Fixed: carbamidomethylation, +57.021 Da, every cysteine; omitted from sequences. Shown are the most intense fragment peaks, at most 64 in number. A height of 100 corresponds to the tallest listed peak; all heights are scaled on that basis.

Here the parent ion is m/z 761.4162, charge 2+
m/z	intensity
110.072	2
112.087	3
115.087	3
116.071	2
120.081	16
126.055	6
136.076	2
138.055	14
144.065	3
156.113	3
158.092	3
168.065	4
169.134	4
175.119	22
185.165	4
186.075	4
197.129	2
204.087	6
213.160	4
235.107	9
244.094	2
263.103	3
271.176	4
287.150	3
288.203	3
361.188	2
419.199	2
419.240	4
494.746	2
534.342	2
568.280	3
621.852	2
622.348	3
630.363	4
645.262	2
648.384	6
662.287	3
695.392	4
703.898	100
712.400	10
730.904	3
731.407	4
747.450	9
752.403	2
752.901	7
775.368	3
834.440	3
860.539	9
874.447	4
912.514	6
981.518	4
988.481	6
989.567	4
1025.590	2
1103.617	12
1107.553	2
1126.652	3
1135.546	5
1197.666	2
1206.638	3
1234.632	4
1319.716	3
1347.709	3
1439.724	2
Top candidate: DFRNEIVNFVLR [very strong]
Theoretical neutral mass: 1520.8100 Da
Backbone bonds with an ion: 11 of 11
Precursor neutral mass: 1520.818 Da
Order not fixed by the main ion series: none
Assignments: 112.087: R-NH3 immonium, 120.081: F immonium, 158.092: y1-NH3, 175.119: y1, 185.165: int. IV-CO, 213.160: int. IV, 235.107: a2, 244.094: int. NE, 263.103: b2, 271.176: y2-NH3, 288.203: y2, 361.188: int. VNF, 419.199: b3, 494.746: b8^2, 534.342: y4, 568.280: b9^2, 621.852: y10-NH3^2, 622.348: y10-NH3^2 iso1, 630.363: y10^2, 645.262: b5-NH3, 648.384: y5, 662.287: b5, 695.392: y11-NH3^2, 703.898: y11^2, 747.450: y6, 752.403: parent-H2O^2, 752.901: parent-NH3^2, 775.368: b6, 860.539: y7, 874.447: b7, 988.481: b8, 989.567: y8, 1103.617: y9, 1107.553: a9, 1135.546: b9, 1234.632: b10, 1319.716: a11, 1347.709: b11

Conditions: Digestion protease: trypsin. Recorded with HCD fragmentation (instrument: Q Exactive HF).